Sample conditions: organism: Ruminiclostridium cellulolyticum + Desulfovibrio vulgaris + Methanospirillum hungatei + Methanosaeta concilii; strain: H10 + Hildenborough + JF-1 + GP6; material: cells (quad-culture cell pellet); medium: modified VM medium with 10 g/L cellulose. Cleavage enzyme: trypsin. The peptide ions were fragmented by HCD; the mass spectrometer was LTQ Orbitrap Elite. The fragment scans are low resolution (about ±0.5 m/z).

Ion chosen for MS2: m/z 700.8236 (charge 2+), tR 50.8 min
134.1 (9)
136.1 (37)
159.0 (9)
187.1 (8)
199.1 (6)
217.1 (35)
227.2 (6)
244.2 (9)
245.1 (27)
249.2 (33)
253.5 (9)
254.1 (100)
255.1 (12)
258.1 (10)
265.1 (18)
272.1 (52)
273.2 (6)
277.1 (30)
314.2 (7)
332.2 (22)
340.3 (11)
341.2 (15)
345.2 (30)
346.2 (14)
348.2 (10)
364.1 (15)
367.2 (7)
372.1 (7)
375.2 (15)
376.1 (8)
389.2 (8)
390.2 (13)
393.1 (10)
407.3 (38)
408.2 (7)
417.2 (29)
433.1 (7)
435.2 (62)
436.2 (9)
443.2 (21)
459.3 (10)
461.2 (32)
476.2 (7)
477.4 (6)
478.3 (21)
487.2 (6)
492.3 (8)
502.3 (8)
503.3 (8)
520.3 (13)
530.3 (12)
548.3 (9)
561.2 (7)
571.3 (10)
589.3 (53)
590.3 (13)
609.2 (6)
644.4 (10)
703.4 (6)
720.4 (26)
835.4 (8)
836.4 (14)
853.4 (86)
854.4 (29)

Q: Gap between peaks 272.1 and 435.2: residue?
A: The gap is 163.1, which matches tyrosine (Y), residue mass 163.1.

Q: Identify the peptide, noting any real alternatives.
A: ASIYIPFSEQMD (99%)

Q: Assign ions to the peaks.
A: b3-H2O = 254.1, y7 = 853.4, b4 = 435.2, b3 = 272.1, a4 = 407.3, immonium Y = 136.1, b4-H2O = 417.2, y7+i = 854.4, y2 = 265.1, y3-H2O = 375.2, y7-NH3 = 836.4, a5 = 520.3, b5-H2O = 530.3, y3 = 393.1, b4+i = 436.2, b5 = 548.3, a3 = 244.2, y1 = 134.1, b2 = 159.0, y7-H2O = 835.4, y5 = 609.2

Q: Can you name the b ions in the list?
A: b2, b3, b4 and b5.